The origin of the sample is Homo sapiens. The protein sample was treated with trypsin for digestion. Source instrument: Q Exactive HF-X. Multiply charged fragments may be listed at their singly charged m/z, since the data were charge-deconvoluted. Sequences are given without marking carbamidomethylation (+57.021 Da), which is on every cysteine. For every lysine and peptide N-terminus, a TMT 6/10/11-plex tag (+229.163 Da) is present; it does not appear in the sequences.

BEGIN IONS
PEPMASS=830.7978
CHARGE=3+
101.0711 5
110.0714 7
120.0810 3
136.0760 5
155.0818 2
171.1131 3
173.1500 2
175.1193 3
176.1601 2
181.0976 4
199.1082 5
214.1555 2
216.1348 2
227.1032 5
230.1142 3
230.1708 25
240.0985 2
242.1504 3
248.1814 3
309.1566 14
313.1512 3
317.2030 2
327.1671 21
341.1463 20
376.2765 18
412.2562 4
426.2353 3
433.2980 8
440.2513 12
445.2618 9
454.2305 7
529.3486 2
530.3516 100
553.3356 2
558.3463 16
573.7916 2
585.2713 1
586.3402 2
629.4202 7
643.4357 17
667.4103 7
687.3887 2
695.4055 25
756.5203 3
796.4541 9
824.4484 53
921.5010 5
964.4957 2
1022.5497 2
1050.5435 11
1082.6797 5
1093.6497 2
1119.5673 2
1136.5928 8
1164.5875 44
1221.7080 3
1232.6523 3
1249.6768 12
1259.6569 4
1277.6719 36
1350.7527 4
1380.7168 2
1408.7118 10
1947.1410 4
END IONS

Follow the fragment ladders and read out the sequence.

The uncharged mass of the precursor at m/z 830.7978 (3+) is 2489.372 Da.

The y ladder begins at 19.018 (water plus a proton) and is read from the C-terminus:
y1 376.2765: +357.2587 = K(+229.16)
y2 433.2980: +57.0215 = G
y3 530.3516: +97.0536 = P
y4 643.4357: +113.0841 = L/I
y5 756.5203: +113.0846 = L/I
y? 1082.6797: +326.1594 = a gap, not read here
The last y ion falls 1407.70 short of MH+, which corresponds to a gap, not read here

b ladder, read from the N-terminal end, beginning with a proton (1.007):
b1 317.2030: +316.1957 = S with the terminal +229.16
b2 445.2618: +128.0588 = Q
b3 558.3463: +113.0845 = L/I
b4 695.4055: +137.0592 = H
b5 824.4484: +129.0429 = E
b6 921.5010: +97.0526 = P
b7 1050.5435: +129.0425 = E
b8 1164.5875: +114.0440 = N
b9 1277.6719: +113.0844 = L/I
b10 1408.7118: +131.0399 = M

Reading, N- to C-terminus: SQLHEPENLM[326.1594]LLPGK (unresolved stretches are given as masses). L is written for L/I.

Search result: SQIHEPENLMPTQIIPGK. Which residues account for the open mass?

326.1594 Da is PTQ, whose residues add up to 326.159.
Its calculated mass is 2489.372 Da, and the precursor gives 2489.372.

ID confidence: 0.99
Labelled peaks: 530.3516 is y3, 824.4484 is b5, 1164.5875 is b8, 1277.6719 is b9, 695.4055 is b4, 230.1708 is cleaved tag, 327.1671 is PTQ internal, 341.1463 is PEN internal, 376.2765 is y1, 643.4357 is y4, 558.3463 is b3, 309.1566 is PTQ-H2O internal, 440.2513 is PTQI internal, 1249.6768 is a9, 1050.5435 is b7, 1408.7118 is b10, 445.2618 is b2, 796.4541 is a5, 433.2980 is y2, 1136.5928 is a8, 110.0714 is imm. H, 667.4103 is a4, 454.2305 is PENL internal, 921.5010 is b6, 227.1032 is EP internal, 1082.6797 is y8, 101.0711 is imm. Q, 199.1082 is PT internal, 181.0976 is PT-H2O internal, 1259.6569 is b9-H2O, 756.5203 is y5, 230.1142 is TQ internal, 242.1504 is QI internal, 171.1131 is PT-CO internal, 1380.7168 is a10, 214.1555 is QI-CO internal, 573.7916 is b8-H2O++, 1022.5497 is a7, 553.3356 is PTQII internal, 317.2030 is b1, 155.0818 is PG internal, 585.2713 is PENLM internal